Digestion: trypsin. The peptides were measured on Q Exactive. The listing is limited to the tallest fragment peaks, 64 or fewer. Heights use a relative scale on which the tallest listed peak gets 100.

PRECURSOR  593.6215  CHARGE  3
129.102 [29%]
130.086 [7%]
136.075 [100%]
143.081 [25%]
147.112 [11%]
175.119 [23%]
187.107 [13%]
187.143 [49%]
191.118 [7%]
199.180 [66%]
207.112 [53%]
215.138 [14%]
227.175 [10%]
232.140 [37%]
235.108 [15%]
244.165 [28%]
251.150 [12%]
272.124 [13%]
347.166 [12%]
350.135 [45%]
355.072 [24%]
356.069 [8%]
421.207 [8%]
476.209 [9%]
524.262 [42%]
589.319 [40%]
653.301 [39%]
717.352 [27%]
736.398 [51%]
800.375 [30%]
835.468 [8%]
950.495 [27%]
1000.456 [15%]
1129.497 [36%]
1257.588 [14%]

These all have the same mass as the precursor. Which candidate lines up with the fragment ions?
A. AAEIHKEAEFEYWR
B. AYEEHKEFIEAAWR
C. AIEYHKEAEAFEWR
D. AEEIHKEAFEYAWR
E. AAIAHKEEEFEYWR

Chosen: A (AAEIHKEAEFEYWR).

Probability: 0.99
Labelled peaks: 175.119 -> y1+; 524.262 -> y3+; 653.301 -> y4+; 800.375 -> y5+; 1000.456 -> y7+; 1129.497 -> y8+; 1257.588 -> y9+; 143.081 -> b2+; 272.124 -> b3+; 136.075 -> imm. Y